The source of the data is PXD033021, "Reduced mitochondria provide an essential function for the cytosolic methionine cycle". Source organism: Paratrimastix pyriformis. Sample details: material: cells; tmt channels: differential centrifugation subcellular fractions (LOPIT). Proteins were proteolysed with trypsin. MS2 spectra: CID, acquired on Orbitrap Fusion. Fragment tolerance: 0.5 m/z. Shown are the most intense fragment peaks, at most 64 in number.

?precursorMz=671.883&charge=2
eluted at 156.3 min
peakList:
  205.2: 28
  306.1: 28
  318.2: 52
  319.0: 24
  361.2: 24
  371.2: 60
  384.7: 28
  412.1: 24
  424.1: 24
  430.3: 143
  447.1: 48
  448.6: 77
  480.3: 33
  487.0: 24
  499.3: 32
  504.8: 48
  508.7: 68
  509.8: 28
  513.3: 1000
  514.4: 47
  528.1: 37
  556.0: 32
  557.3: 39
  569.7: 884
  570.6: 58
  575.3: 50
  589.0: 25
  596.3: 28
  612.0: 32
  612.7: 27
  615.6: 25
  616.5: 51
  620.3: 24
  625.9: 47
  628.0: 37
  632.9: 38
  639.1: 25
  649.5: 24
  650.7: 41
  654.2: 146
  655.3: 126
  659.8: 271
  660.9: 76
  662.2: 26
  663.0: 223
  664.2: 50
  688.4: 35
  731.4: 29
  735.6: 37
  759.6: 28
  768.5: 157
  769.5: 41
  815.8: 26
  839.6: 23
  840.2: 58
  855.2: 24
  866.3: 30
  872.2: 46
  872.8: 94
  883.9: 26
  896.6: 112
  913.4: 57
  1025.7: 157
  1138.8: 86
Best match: (tmt)-SLPQLQELW, probability 98%
Elemental formula: C60[13C]4H100N13[15N]O17; Matched intensity: 23%; Bond coverage: 6 of 8; Peptide ends: one end was not made by the enzyme
Annotated peaks:
mz,ion
205.2,y1
318.2,y2
575.3,y4
688.4,y5
913.4,y7
430.3,b2
768.5,b5
896.6,b6
1025.7,b7
1138.8,b8
557.3,y4-H2O
499.3,a3
663.0,prec-H2O++
769.5,b5 13C